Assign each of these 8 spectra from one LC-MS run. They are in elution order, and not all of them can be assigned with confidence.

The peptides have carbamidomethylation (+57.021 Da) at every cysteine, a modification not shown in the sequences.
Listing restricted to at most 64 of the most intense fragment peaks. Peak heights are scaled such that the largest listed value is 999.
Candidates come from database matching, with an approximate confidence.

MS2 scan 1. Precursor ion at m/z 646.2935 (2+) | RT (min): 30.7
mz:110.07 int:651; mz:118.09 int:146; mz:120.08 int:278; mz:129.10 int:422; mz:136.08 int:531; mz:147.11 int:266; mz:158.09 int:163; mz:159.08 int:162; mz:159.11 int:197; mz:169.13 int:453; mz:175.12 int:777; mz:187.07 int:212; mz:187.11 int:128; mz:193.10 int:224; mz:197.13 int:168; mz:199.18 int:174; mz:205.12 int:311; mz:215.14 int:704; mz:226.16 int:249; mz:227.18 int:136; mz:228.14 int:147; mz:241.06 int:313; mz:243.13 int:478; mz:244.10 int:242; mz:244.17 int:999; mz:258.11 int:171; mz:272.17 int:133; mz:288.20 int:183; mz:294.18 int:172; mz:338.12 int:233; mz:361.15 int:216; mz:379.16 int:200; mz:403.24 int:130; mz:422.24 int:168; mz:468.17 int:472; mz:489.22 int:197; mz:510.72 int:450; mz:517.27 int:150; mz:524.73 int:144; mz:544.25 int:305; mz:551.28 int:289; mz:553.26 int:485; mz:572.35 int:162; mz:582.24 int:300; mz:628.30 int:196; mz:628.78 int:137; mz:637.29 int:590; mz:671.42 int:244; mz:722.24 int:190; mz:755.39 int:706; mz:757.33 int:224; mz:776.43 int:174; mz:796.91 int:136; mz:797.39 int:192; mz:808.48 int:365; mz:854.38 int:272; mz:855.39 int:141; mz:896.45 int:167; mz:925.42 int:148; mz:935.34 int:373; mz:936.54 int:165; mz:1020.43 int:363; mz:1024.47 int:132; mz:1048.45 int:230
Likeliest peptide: GEGPEVDVNLPK plus a calcium ion in place of two protons (+37.947 Da), site not determined
Probability: 0.90
Measured neutral mass: 1290.572 Da
Peak annotations:
mz:110.07 int:651 (none); mz:118.09 int:146 (none); mz:120.08 int:278 (none); mz:129.10 int:422 (y1-H2O); mz:136.08 int:531 (none); mz:147.11 int:266 (y1); mz:158.09 int:163 (none); mz:159.08 int:162 (a2); mz:159.11 int:197 (none); mz:169.13 int:453 (none); mz:175.12 int:777 (none); mz:187.07 int:212 (b2); mz:187.11 int:128 (none); mz:193.10 int:224 (none); mz:197.13 int:168 (none); mz:199.18 int:174 (none); mz:205.12 int:311 (none); mz:215.14 int:704 (none); mz:226.16 int:249 (y2-H2O); mz:227.18 int:136 (none); mz:228.14 int:147 (none); mz:241.06 int:313 (none); mz:243.13 int:478 (none); mz:244.10 int:242 (b3); mz:244.17 int:999 (y2); mz:258.11 int:171 (none); mz:272.17 int:133 (none); mz:288.20 int:183 (none); mz:294.18 int:172 (none); mz:338.12 int:233 (none); mz:361.15 int:216 (none); mz:379.16 int:200 (none); mz:403.24 int:130 (none); mz:422.24 int:168 (none); mz:468.17 int:472 (none); mz:489.22 int:197 (none); mz:510.72 int:450 (none); mz:517.27 int:150 (none); mz:524.73 int:144 (none); mz:544.25 int:305 (y10-H2O^2); mz:551.28 int:289 (none); mz:553.26 int:485 (y10^2); mz:572.35 int:162 (none); mz:582.24 int:300 (none); mz:628.30 int:196 (none); mz:628.78 int:137 (none); mz:637.29 int:590 (precursor-H2O^2); mz:671.42 int:244 (none); mz:722.24 int:190 (b7); mz:755.39 int:706 (none); mz:757.33 int:224 (none); mz:776.43 int:174 (none); mz:796.91 int:136 (none); mz:797.39 int:192 (none); mz:808.48 int:365 (none); mz:854.38 int:272 (none); mz:855.39 int:141 (none); mz:896.45 int:167 (none); mz:925.42 int:148 (none); mz:935.34 int:373 (b9); mz:936.54 int:165 (none); mz:1020.43 int:363 (none); mz:1024.47 int:132 (none); mz:1048.45 int:230 (none)

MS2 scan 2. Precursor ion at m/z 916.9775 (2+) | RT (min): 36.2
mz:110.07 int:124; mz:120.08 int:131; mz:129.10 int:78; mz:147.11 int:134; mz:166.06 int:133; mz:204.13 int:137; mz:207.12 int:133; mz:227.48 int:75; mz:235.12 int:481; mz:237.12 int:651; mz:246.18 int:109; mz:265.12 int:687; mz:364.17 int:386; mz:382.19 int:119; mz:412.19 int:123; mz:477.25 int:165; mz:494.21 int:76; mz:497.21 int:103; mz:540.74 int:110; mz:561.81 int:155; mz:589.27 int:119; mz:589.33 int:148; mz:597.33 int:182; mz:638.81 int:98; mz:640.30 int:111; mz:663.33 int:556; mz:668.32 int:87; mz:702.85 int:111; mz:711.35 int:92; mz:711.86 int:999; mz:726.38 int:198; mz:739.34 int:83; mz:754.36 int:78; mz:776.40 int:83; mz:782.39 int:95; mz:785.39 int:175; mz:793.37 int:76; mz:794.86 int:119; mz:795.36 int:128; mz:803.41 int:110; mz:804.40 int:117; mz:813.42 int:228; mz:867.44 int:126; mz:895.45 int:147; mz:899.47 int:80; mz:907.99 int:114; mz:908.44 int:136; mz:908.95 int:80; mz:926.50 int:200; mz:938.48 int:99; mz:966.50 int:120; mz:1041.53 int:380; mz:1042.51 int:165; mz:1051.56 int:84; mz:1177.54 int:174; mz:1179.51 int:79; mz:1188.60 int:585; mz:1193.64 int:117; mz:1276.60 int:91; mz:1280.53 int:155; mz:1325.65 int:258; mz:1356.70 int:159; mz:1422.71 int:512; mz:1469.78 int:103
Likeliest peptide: KGVTACHIALAAYLCGK
Probability: 0.99
Calculated mass: 1831.9437 Da
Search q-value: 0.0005
Measured neutral mass: 1831.940 Da
Peak annotations:
mz:110.07 int:124 (imm H); mz:120.08 int:131 (none); mz:129.10 int:78 (y1-H2O); mz:147.11 int:134 (y1); mz:166.06 int:133 (none); mz:204.13 int:137 (y2); mz:207.12 int:133 (none); mz:227.48 int:75 (none); mz:235.12 int:481 (none); mz:237.12 int:651 (none); mz:246.18 int:109 (none); mz:265.12 int:687 (none); mz:364.17 int:386 (y3); mz:382.19 int:119 (none); mz:412.19 int:123 (none); mz:477.25 int:165 (y4); mz:494.21 int:76 (none); mz:497.21 int:103 (none); mz:540.74 int:110 (none); mz:561.81 int:155 (b11^2); mz:589.27 int:119 (none); mz:589.33 int:148 (none); mz:597.33 int:182 (b12^2); mz:638.81 int:98 (none); mz:640.30 int:111 (y5); mz:663.33 int:556 (none); mz:668.32 int:87 (none); mz:702.85 int:111 (none); mz:711.35 int:92 (y6); mz:711.86 int:999 (none); mz:726.38 int:198 (b14-H2O^2); mz:739.34 int:83 (none); mz:754.36 int:78 (b7); mz:776.40 int:83 (none); mz:782.39 int:95 (y7); mz:785.39 int:175 (none); mz:793.37 int:76 (none); mz:794.86 int:119 (none); mz:795.36 int:128 (none); mz:803.41 int:110 (none); mz:804.40 int:117 (none); mz:813.42 int:228 (none); mz:867.44 int:126 (b8); mz:895.45 int:147 (none); mz:899.47 int:80 (none); mz:907.99 int:114 (none); mz:908.44 int:136 (none); mz:908.95 int:80 (none); mz:926.50 int:200 (none); mz:938.48 int:99 (b9); mz:966.50 int:120 (y9); mz:1041.53 int:380 (none); mz:1042.51 int:165 (none); mz:1051.56 int:84 (b10); mz:1177.54 int:174 (none); mz:1179.51 int:79 (none); mz:1188.60 int:585 (none); mz:1193.64 int:117 (b12); mz:1276.60 int:91 (none); mz:1280.53 int:155 (none); mz:1325.65 int:258 (none); mz:1356.70 int:159 (b13); mz:1422.71 int:512 (none); mz:1469.78 int:103 (b14)

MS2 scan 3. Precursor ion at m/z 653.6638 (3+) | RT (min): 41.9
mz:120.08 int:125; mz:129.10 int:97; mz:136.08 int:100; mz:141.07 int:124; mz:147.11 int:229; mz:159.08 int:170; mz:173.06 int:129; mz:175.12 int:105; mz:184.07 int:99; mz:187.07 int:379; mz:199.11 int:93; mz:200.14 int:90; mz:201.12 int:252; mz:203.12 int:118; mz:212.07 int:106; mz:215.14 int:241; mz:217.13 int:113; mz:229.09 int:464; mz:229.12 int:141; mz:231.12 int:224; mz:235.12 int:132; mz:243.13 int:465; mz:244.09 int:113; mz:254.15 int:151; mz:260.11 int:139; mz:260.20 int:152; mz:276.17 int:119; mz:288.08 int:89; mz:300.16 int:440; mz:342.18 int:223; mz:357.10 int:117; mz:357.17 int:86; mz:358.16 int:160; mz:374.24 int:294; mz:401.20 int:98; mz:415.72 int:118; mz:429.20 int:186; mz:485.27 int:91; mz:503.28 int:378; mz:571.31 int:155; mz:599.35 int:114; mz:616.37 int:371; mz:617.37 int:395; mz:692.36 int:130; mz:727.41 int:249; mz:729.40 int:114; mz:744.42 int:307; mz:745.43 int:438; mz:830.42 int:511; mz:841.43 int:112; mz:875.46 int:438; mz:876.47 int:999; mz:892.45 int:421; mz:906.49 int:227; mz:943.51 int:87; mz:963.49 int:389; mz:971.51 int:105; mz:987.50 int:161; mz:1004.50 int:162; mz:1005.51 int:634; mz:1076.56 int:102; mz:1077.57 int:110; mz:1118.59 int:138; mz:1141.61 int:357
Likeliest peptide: not identified
Measured neutral mass: 1957.970 Da

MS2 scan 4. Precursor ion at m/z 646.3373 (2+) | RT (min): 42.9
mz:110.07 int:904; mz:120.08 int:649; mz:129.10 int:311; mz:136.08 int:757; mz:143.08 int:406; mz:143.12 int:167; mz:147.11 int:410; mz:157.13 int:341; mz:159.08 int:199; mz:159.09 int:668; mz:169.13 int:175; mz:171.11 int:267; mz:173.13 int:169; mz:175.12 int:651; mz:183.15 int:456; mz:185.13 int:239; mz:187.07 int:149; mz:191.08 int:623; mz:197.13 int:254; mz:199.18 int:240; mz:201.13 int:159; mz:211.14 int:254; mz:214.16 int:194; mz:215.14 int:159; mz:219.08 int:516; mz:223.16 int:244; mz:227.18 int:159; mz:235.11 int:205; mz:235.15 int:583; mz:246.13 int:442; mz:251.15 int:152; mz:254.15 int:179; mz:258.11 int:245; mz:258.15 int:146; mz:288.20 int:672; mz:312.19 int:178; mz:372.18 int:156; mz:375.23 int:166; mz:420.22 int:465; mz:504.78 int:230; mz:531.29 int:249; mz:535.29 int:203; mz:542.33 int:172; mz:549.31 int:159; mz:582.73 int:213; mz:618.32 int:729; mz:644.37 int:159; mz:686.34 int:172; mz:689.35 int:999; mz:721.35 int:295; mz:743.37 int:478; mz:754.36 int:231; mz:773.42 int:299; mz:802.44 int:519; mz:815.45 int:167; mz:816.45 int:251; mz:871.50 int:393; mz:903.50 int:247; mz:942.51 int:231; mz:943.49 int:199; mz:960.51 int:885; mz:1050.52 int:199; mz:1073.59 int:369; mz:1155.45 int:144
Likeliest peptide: SMLGTLAGAN[+0.9840]SLR
Probability: 0.95
Calculated mass: 1290.6602 Da
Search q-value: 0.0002
Measured neutral mass: 1290.660 Da
Peak annotations:
mz:110.07 int:904 (none); mz:120.08 int:649 (none); mz:129.10 int:311 (none); mz:136.08 int:757 (none); mz:143.08 int:406 (none); mz:143.12 int:167 (none); mz:147.11 int:410 (none); mz:157.13 int:341 (none); mz:159.08 int:199 (none); mz:159.09 int:668 (none); mz:169.13 int:175 (none); mz:171.11 int:267 (none); mz:173.13 int:169 (none); mz:175.12 int:651 (y1); mz:183.15 int:456 (none); mz:185.13 int:239 (none); mz:187.07 int:149 (none); mz:191.08 int:623 (a2); mz:197.13 int:254 (none); mz:199.18 int:240 (none); mz:201.13 int:159 (none); mz:211.14 int:254 (none); mz:214.16 int:194 (none); mz:215.14 int:159 (none); mz:219.08 int:516 (b2); mz:223.16 int:244 (none); mz:227.18 int:159 (none); mz:235.11 int:205 (none); mz:235.15 int:583 (none); mz:246.13 int:442 (none); mz:251.15 int:152 (none); mz:254.15 int:179 (none); mz:258.11 int:245 (none); mz:258.15 int:146 (none); mz:288.20 int:672 (y2); mz:312.19 int:178 (none); mz:372.18 int:156 (none); mz:375.23 int:166 (y3); mz:420.22 int:465 (none); mz:504.78 int:230 (none); mz:531.29 int:249 (none); mz:535.29 int:203 (none); mz:542.33 int:172 (none); mz:549.31 int:159 (none); mz:582.73 int:213 (none); mz:618.32 int:729 (y6); mz:644.37 int:159 (none); mz:686.34 int:172 (none); mz:689.35 int:999 (y7); mz:721.35 int:295 (none); mz:743.37 int:478 (none); mz:754.36 int:231 (none); mz:773.42 int:299 (none); mz:802.44 int:519 (y8); mz:815.45 int:167 (none); mz:816.45 int:251 (none); mz:871.50 int:393 (none); mz:903.50 int:247 (none); mz:942.51 int:231 (none); mz:943.49 int:199 (y10-NH3); mz:960.51 int:885 (y10); mz:1050.52 int:199 (none); mz:1073.59 int:369 (y11); mz:1155.45 int:144 (none)

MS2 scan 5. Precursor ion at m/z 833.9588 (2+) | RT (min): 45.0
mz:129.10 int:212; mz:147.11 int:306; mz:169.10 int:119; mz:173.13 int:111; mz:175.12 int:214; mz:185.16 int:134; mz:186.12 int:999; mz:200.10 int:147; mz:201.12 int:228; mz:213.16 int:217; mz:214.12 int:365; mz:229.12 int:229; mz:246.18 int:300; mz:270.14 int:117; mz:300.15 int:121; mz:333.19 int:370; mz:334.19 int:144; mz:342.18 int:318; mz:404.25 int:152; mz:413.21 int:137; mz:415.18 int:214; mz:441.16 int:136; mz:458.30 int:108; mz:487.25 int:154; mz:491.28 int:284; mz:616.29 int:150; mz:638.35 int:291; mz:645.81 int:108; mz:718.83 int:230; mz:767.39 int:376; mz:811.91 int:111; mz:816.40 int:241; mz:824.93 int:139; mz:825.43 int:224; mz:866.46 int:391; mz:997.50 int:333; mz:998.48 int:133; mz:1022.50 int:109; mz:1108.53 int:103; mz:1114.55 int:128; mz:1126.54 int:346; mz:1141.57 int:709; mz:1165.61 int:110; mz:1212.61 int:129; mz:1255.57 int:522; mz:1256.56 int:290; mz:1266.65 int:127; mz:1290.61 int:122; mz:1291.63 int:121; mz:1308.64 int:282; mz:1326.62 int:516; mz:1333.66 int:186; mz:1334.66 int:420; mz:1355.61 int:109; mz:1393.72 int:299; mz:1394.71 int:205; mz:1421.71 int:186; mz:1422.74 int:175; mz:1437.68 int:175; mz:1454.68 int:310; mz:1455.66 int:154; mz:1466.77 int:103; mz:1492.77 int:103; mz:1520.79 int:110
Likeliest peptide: VTSLTQQLEQASIVK plus a sodium ion in place of a proton (+21.982 Da), site not determined
Probability: 0.90
Measured neutral mass: 1665.903 Da
Peak annotations:
mz:129.10 int:212 (y1-H2O); mz:147.11 int:306 (y1); mz:169.10 int:119 (none); mz:173.13 int:111 (a2); mz:175.12 int:214 (none); mz:185.16 int:134 (none); mz:186.12 int:999 (none); mz:200.10 int:147 (none); mz:201.12 int:228 (b2); mz:213.16 int:217 (none); mz:214.12 int:365 (none); mz:229.12 int:229 (none); mz:246.18 int:300 (y2); mz:270.14 int:117 (b3-H2O); mz:300.15 int:121 (none); mz:333.19 int:370 (none); mz:334.19 int:144 (none); mz:342.18 int:318 (none); mz:404.25 int:152 (none); mz:413.21 int:137 (none); mz:415.18 int:214 (none); mz:441.16 int:136 (none); mz:458.30 int:108 (none); mz:487.25 int:154 (none); mz:491.28 int:284 (none); mz:616.29 int:150 (none); mz:638.35 int:291 (none); mz:645.81 int:108 (none); mz:718.83 int:230 (none); mz:767.39 int:376 (none); mz:811.91 int:111 (none); mz:816.40 int:241 (none); mz:824.93 int:139 (none); mz:825.43 int:224 (precursor-NH3^2); mz:866.46 int:391 (none); mz:997.50 int:333 (none); mz:998.48 int:133 (none); mz:1022.50 int:109 (b9); mz:1108.53 int:103 (none); mz:1114.55 int:128 (none); mz:1126.54 int:346 (none); mz:1141.57 int:709 (none); mz:1165.61 int:110 (y10); mz:1212.61 int:129 (none); mz:1255.57 int:522 (none); mz:1256.56 int:290 (none); mz:1266.65 int:127 (y11); mz:1290.61 int:122 (b12-H2O); mz:1291.63 int:121 (b12-NH3); mz:1308.64 int:282 (b12); mz:1326.62 int:516 (none); mz:1333.66 int:186 (none); mz:1334.66 int:420 (none); mz:1355.61 int:109 (none); mz:1393.72 int:299 (a13); mz:1394.71 int:205 (none); mz:1421.71 int:186 (b13); mz:1422.74 int:175 (none); mz:1437.68 int:175 (none); mz:1454.68 int:310 (none); mz:1455.66 int:154 (none); mz:1466.77 int:103 (y13); mz:1492.77 int:103 (none); mz:1520.79 int:110 (b14)

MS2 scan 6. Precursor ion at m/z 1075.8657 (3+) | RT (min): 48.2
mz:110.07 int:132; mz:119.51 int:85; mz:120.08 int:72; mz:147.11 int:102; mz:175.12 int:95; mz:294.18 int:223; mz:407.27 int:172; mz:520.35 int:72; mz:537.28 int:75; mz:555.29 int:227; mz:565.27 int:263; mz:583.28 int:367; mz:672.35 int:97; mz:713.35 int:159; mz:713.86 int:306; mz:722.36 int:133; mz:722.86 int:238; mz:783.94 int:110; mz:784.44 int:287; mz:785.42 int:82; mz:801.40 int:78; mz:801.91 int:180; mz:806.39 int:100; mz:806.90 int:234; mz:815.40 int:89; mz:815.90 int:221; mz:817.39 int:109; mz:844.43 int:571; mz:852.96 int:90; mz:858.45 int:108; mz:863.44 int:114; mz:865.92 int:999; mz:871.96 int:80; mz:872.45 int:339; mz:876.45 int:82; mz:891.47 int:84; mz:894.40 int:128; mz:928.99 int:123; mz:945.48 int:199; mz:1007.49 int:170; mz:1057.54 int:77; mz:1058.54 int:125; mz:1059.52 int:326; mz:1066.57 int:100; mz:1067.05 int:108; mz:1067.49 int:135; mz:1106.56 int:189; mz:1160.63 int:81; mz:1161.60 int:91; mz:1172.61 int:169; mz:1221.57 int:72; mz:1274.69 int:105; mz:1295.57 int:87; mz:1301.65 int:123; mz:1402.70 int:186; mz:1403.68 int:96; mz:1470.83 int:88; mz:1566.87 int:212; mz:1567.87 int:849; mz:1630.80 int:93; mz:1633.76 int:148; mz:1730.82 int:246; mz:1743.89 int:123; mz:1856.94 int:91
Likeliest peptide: VMPHTEAQIVN[+0.9840]TETGTLTELNTPGELCIR
Probability: 0.55
Other contenders: VMPHTEAQIVNTETGTLTELNTPGELCIR via the M+1 peak (0.30)
Measured neutral mass: 3224.575 Da
Peak annotations for the leading candidate:
mz:110.07 int:132 (imm H); mz:119.51 int:85 (none); mz:120.08 int:72 (none); mz:147.11 int:102 (none); mz:175.12 int:95 (y1); mz:294.18 int:223 (none); mz:407.27 int:172 (none); mz:520.35 int:72 (none); mz:537.28 int:75 (none); mz:555.29 int:227 (none); mz:565.27 int:263 (none); mz:583.28 int:367 (none); mz:672.35 int:97 (y5-H2O); mz:713.35 int:159 (none); mz:713.86 int:306 (none); mz:722.36 int:133 (none); mz:722.86 int:238 (none); mz:783.94 int:110 (none); mz:784.44 int:287 (none); mz:785.42 int:82 (none); mz:801.40 int:78 (none); mz:801.91 int:180 (none); mz:806.39 int:100 (none); mz:806.90 int:234 (none); mz:815.40 int:89 (none); mz:815.90 int:221 (none); mz:817.39 int:109 (none); mz:844.43 int:571 (y7); mz:852.96 int:90 (none); mz:858.45 int:108 (none); mz:863.44 int:114 (none); mz:865.92 int:999 (none); mz:871.96 int:80 (none); mz:872.45 int:339 (none); mz:876.45 int:82 (none); mz:891.47 int:84 (none); mz:894.40 int:128 (b8); mz:928.99 int:123 (none); mz:945.48 int:199 (y8); mz:1007.49 int:170 (b9); mz:1057.54 int:77 (none); mz:1058.54 int:125 (none); mz:1059.52 int:326 (y9); mz:1066.57 int:100 (none); mz:1067.05 int:108 (none); mz:1067.49 int:135 (none); mz:1106.56 int:189 (b10); mz:1160.63 int:81 (none); mz:1161.60 int:91 (none); mz:1172.61 int:169 (y10); mz:1221.57 int:72 (b11); mz:1274.69 int:105 (none); mz:1295.57 int:87 (none); mz:1301.65 int:123 (y11); mz:1402.70 int:186 (y12); mz:1403.68 int:96 (none); mz:1470.83 int:88 (none); mz:1566.87 int:212 (none); mz:1567.87 int:849 (none); mz:1630.80 int:93 (none); mz:1633.76 int:148 (none); mz:1730.82 int:246 (none); mz:1743.89 int:123 (none); mz:1856.94 int:91 (none)

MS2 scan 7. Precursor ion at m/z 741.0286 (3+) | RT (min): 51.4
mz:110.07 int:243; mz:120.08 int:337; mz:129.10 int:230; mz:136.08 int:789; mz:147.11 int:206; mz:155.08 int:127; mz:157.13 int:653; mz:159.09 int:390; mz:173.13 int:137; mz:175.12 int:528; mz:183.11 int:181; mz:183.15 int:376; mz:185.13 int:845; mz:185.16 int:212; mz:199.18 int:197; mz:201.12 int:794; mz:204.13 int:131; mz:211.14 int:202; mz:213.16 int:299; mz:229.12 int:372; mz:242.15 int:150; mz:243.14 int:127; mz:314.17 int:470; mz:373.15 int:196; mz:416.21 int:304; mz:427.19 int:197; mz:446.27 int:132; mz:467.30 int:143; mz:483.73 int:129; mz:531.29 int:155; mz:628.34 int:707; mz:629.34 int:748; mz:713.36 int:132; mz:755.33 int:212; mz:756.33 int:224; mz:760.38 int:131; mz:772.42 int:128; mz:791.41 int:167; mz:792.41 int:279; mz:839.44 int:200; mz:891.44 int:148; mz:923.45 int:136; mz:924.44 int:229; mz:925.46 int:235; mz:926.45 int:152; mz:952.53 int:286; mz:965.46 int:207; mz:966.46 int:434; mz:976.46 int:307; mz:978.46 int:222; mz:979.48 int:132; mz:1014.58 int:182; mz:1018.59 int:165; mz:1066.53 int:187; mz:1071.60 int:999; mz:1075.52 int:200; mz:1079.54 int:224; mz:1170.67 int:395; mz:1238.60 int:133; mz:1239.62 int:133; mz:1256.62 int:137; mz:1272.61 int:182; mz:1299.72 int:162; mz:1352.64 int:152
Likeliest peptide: SLFWENN[+0.9840]HLLVTSFGENGR
Probability: 0.10
Other contenders: SLFWEN[+0.9840]NHLLVTSFGENGR (0.10); SLFWENNHLLVTSFGENGR via the M+1 peak (0.10)
Measured neutral mass: 2220.064 Da
Peak annotations for the leading candidate:
mz:110.07 int:243 (imm H); mz:120.08 int:337 (imm F); mz:129.10 int:230 (none); mz:136.08 int:789 (none); mz:147.11 int:206 (none); mz:155.08 int:127 (none); mz:157.13 int:653 (none); mz:159.09 int:390 (imm W); mz:173.13 int:137 (a2); mz:175.12 int:528 (y1); mz:183.11 int:181 (b2-H2O); mz:183.15 int:376 (none); mz:185.13 int:845 (none); mz:185.16 int:212 (none); mz:199.18 int:197 (none); mz:201.12 int:794 (b2); mz:204.13 int:131 (none); mz:211.14 int:202 (none); mz:213.16 int:299 (none); mz:229.12 int:372 (none); mz:242.15 int:150 (none); mz:243.14 int:127 (none); mz:314.17 int:470 (none); mz:373.15 int:196 (none); mz:416.21 int:304 (none); mz:427.19 int:197 (none); mz:446.27 int:132 (none); mz:467.30 int:143 (none); mz:483.73 int:129 (y9^2); mz:531.29 int:155 (none); mz:628.34 int:707 (none); mz:629.34 int:748 (none); mz:713.36 int:132 (none); mz:755.33 int:212 (none); mz:756.33 int:224 (none); mz:760.38 int:131 (none); mz:772.42 int:128 (none); mz:791.41 int:167 (none); mz:792.41 int:279 (none); mz:839.44 int:200 (none); mz:891.44 int:148 (none); mz:923.45 int:136 (none); mz:924.44 int:229 (none); mz:925.46 int:235 (none); mz:926.45 int:152 (none); mz:952.53 int:286 (none); mz:965.46 int:207 (none); mz:966.46 int:434 (y9); mz:976.46 int:307 (none); mz:978.46 int:222 (none); mz:979.48 int:132 (none); mz:1014.58 int:182 (none); mz:1018.59 int:165 (none); mz:1066.53 int:187 (none); mz:1071.60 int:999 (none); mz:1075.52 int:200 (none); mz:1079.54 int:224 (y10); mz:1170.67 int:395 (none); mz:1238.60 int:133 (b10-NH3); mz:1239.62 int:133 (none); mz:1256.62 int:137 (none); mz:1272.61 int:182 (none); mz:1299.72 int:162 (none); mz:1352.64 int:152 (none)

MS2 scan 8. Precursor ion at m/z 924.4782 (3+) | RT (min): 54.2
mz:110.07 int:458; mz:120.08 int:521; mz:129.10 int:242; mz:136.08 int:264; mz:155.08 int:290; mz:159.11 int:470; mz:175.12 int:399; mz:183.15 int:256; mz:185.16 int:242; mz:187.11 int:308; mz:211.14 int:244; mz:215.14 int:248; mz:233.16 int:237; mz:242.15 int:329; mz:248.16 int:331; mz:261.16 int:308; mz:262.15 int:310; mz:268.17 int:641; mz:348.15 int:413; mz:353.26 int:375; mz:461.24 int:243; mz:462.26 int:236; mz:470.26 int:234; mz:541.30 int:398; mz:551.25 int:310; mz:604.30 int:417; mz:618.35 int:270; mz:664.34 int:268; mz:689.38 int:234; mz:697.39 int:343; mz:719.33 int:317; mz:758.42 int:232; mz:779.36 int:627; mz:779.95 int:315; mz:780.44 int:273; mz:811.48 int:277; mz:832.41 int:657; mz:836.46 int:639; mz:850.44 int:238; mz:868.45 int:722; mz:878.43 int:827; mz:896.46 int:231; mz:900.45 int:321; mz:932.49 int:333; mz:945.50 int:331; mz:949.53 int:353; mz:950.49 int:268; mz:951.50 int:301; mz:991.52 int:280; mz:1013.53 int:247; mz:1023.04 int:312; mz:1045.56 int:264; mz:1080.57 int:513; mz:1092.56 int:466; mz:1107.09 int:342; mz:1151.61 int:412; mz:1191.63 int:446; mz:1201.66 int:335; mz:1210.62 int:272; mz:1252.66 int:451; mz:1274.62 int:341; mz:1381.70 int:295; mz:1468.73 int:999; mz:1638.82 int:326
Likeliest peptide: SVQN[+0.9840]GAPAPVSVEKDVVFLIDGSEGVR via the M+1 peak
Probability: 0.85
Calculated mass: 2769.4185 Da
Measured neutral mass: 2770.413 Da (M+1 peak)
Peak annotations:
mz:110.07 int:458 (none); mz:120.08 int:521 (imm F); mz:129.10 int:242 (none); mz:136.08 int:264 (none); mz:155.08 int:290 (none); mz:159.11 int:470 (a2); mz:175.12 int:399 (y1); mz:183.15 int:256 (none); mz:185.16 int:242 (none); mz:187.11 int:308 (b2); mz:211.14 int:244 (none); mz:215.14 int:248 (none); mz:233.16 int:237 (none); mz:242.15 int:329 (none); mz:248.16 int:331 (none); mz:261.16 int:308 (none); mz:262.15 int:310 (none); mz:268.17 int:641 (int. APV); mz:348.15 int:413 (none); mz:353.26 int:375 (none); mz:461.24 int:243 (int. DVVF); mz:462.26 int:236 (none); mz:470.26 int:234 (none); mz:541.30 int:398 (none); mz:551.25 int:310 (none); mz:604.30 int:417 (y6); mz:618.35 int:270 (none); mz:664.34 int:268 (none); mz:689.38 int:234 (none); mz:697.39 int:343 (none); mz:719.33 int:317 (y7); mz:758.42 int:232 (y14-H2O^2); mz:779.36 int:627 (none); mz:779.95 int:315 (none); mz:780.44 int:273 (none); mz:811.48 int:277 (none); mz:832.41 int:657 (y8); mz:836.46 int:639 (none); mz:850.44 int:238 (none); mz:868.45 int:722 (none); mz:878.43 int:827 (none); mz:896.46 int:231 (none); mz:900.45 int:321 (none); mz:932.49 int:333 (none); mz:945.50 int:331 (y9); mz:949.53 int:353 (none); mz:950.49 int:268 (none); mz:951.50 int:301 (none); mz:991.52 int:280 (none); mz:1013.53 int:247 (none); mz:1023.04 int:312 (y19^2); mz:1045.56 int:264 (none); mz:1080.57 int:513 (none); mz:1092.56 int:466 (y10); mz:1107.09 int:342 (y21^2); mz:1151.61 int:412 (none); mz:1191.63 int:446 (y11); mz:1201.66 int:335 (none); mz:1210.62 int:272 (none); mz:1252.66 int:451 (none); mz:1274.62 int:341 (none); mz:1381.70 int:295 (none); mz:1468.73 int:999 (none); mz:1638.82 int:326 (none)

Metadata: Sample from Bos taurus. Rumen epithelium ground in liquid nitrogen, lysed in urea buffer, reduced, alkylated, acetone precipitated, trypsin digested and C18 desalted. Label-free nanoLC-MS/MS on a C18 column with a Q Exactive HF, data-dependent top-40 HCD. Experimental condition: strain: Holstein; material: rumen epithelium. The protein sample was treated with trypsin for digestion. The instrument was Q Exactive HF, and the fragmentation method was HCD.